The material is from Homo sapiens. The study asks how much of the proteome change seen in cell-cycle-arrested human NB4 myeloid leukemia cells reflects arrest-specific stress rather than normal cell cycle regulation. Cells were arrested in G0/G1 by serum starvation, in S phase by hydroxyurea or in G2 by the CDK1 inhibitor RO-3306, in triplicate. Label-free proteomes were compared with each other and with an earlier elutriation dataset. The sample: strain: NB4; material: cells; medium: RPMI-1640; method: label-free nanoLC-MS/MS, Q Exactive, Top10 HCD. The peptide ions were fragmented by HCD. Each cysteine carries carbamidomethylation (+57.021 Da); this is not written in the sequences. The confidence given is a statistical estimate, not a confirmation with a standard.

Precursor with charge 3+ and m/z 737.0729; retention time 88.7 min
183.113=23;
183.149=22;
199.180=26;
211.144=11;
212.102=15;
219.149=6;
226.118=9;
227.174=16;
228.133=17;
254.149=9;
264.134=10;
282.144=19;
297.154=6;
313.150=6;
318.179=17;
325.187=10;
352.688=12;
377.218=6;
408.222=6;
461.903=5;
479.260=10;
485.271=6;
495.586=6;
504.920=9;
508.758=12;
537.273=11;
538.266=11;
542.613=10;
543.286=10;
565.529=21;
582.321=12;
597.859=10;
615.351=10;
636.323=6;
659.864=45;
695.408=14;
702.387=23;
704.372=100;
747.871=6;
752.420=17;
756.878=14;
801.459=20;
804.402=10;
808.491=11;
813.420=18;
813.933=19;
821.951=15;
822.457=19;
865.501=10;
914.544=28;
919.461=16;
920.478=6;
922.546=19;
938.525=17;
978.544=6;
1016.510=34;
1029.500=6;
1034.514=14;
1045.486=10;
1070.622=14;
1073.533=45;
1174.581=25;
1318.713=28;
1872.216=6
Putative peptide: ILSGNPLLNLTGPSQPQANFK
Probability correct: 99%
Modifications: none | Share of listed intensity explained: 37% | Precursor neutral mass: 2208.197 Da | Residues whose order the peaks leave open: S3-N5, N9-L10, S14-Q15, P16-Q17, N19-K21
Peak annotations: 199.180 a2, 227.174 b2, 297.154 internal-PQA, 313.150 internal-PSQ, 325.187 internal-NPL, 352.688 y6^2, 408.222 y3, 479.260 y4, 485.271 b5, 508.758 y9^2, 537.273 y10^2, 582.321 b6, 695.408 b7, 704.372 y6, 808.491 b8, 919.461 y8, 1016.510 y9, 1073.533 y10, 1174.581 y11